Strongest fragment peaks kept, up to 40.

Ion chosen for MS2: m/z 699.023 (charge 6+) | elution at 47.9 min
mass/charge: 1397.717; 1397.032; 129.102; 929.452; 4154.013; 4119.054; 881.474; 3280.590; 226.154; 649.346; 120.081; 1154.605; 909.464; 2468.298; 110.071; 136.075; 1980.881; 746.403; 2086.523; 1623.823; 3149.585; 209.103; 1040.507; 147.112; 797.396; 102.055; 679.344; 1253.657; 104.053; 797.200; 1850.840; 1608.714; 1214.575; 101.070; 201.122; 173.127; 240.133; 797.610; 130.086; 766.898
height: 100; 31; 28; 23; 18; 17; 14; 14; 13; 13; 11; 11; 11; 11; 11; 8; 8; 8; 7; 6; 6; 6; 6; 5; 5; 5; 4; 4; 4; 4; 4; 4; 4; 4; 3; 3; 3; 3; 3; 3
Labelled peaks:
147.112 → y(1)
929.452 → y(8)
1154.605 → y(10)
1253.657 → y(11)
2468.298 → y(21)
3149.585 → y(27)
3280.590 → y(28)
209.103 → b(2)
649.346 → b(6)
746.403 → b(7)
909.464 → b(8)
1040.507 → b(9)
1214.575 → b(11)
1608.714 → b(14)
1850.840 → b(16)
129.102 → y(1)-H2O
130.086 → y(1)-NH3
881.474 → a(8)
1397.032 → prec+++
101.070 → imm(Q)
102.055 → imm(E)
104.053 → imm(M)
110.071 → imm(H)
136.075 → imm(Y)
Possible identities: {"AHGRINPYMSSPC(+57.02)HIEMILTEKEQIVPKPEEEVAQK": "90%"}
PTMs: carbamidomethylation on C13
Chemical formula: C182H294N50O57S3
Calculated monoisotopic mass: 4188.0806 Da
Matched intensity: 53%
Bond coverage: 13 of 35
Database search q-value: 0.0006
Source protein: Large ribosomal subunit protein uL22 (Rpl17, Q9CPR4)
Species: Mus musculus

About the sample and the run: Species of origin: Mus musculus. enzyme=trypsin. These spectra were measured on Q Exactive.